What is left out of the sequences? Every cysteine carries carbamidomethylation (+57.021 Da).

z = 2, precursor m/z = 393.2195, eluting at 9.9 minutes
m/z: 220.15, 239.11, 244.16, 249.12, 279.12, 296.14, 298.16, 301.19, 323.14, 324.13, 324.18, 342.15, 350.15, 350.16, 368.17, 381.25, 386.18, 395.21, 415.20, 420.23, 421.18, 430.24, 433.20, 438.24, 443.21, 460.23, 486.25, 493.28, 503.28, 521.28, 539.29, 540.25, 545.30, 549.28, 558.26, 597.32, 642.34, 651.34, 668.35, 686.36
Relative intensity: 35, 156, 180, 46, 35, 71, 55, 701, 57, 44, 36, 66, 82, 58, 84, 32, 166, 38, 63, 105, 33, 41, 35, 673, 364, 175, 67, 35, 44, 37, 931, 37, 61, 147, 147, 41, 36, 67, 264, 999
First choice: VFTHGPK
Confidence: 0.99
Runners-up: nothing close
Intensity explained: 67% | Protein: Serine protease, peptidase family S9A (CCNA_03802, A0A0H3CD87) | Residues: 387-393 | Observed mass: 784.424 Da
Fragment assignments: y2 at 244.16, y3 at 301.19, y4 at 438.24, y5 at 539.29, y6 at 686.36, y4-H2O at 420.23, y5-H2O at 521.28, y6-H2O at 668.35, internal TH at 239.11, internal FT at 249.12, internal FTH at 386.18

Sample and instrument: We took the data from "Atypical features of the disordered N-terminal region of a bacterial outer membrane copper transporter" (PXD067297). Species: Caulobacter vibrioides NA1000. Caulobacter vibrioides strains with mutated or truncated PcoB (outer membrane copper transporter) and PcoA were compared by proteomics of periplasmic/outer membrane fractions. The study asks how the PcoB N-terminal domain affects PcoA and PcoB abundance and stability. The sample: strain: NA1000; medium: PYE. Enzyme used for proteolysis: trypsin. Instrument for these spectra: timsTOF Pro.